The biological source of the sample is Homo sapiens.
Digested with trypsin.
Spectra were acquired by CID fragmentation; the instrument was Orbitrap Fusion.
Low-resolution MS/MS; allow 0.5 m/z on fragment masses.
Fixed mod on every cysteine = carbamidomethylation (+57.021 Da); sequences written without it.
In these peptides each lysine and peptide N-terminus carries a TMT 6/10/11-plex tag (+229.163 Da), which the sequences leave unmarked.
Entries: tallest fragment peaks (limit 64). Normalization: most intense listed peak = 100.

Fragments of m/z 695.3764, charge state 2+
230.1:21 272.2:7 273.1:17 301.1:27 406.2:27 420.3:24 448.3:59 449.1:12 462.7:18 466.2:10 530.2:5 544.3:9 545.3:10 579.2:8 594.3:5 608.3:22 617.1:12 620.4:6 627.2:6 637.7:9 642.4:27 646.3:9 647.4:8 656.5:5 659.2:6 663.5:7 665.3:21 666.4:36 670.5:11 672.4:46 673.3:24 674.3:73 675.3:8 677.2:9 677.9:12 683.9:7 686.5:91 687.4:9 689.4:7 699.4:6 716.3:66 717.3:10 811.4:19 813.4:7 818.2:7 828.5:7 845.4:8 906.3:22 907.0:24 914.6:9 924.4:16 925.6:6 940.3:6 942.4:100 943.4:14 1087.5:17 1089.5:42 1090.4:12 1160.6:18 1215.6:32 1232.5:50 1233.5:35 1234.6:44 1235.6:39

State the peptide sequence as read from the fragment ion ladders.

A precursor at m/z 695.3764 with charge 2+ means a neutral mass of 1388.738 Da.

y series (read from the C-terminus; start 19.018, water plus a proton):
y 466.2: +447.2 = an unread stretch
y 579.2: +113.0 = L/I
y 716.3: +137.1 = H
y 845.4: +129.1 = E
y 942.4: +97.0 = P
y 1089.5: +147.1 = F
How far from the last y ion to MH+? 300.2 = A with the terminal +229.16

b ions: N-terminus first, starting mass one proton (1.007):
b1 301.1: +300.1 = A with the terminal +229.16
b2 448.3: +147.2 = F
b3 545.3: +97.0 = P
b4 674.3: +129.0 = E
b5 811.4: +137.1 = H
b6 924.4: +113.0 = L/I
b7 1087.5: +163.1 = Y
b8 1215.6: +128.1 = Q
From the last b ion to the whole peptide (MH+ - H2O): 156.1 = R

Peptide matched to the spectrum: AFPEHLYQR, computed mass 1388.740 Da. Telling L from I takes more than these masses.

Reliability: secure, 99%
Peak identities: 942.4 [y7], 686.5 [p-H2O(2+)], 674.3 [b4], 716.3 [y5], 448.3 [b2], 1089.5 [y8], 1215.6 [b8], 301.1 [b1], 406.2 [b5(2+)], 420.3 [a2], 608.3 [b8(2+)], 811.4 [b5], 462.7 [b6(2+) or y7-H2O(2+)], 273.1 [a1], 1087.5 [b7], 924.4 [b6], 943.4 [y7 13C], 449.1 [b2 13C], 1090.4 [y8 13C], 717.3 [y5 13C], 466.2 [y3], 545.3 [b3], 544.3 [b7(2+)], 646.3 [a4], 845.4 [y6], 579.2 [y4], 675.3 [b4 13C], 699.4 [y5-NH3], 925.6 [b6 13C], 656.5 [b4-H2O]